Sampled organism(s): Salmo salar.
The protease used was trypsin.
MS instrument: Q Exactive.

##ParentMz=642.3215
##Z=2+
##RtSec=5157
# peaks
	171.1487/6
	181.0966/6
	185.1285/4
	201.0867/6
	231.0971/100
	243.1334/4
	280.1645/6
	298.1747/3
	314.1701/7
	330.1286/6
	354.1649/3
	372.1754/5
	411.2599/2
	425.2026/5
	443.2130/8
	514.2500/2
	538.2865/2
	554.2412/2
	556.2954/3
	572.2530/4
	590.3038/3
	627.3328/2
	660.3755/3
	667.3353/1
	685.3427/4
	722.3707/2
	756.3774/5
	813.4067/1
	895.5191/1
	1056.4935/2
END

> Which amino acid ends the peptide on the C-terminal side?
Residue: aspartate (D).

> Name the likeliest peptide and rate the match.
  LAEELEAPTVPD, confident

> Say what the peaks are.
185.1285  b2
201.0867  int(AE)
231.0971  y2
243.1334  int(EL)
280.1645  int(PTV-H2O)
298.1747  int(PTV)
314.1701  b3
330.1286  int(AEE)
354.1649  int(EEL-H2O)
372.1754  int(EEL)
425.2026  b4-H2O
443.2130  b4
538.2865  b5-H2O
556.2954  b5
667.3353  b6-H2O
685.3427  b6
756.3774  b7

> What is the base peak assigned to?
m/z 231.0971 = y2; the last 2 residues (PD), charge 1+.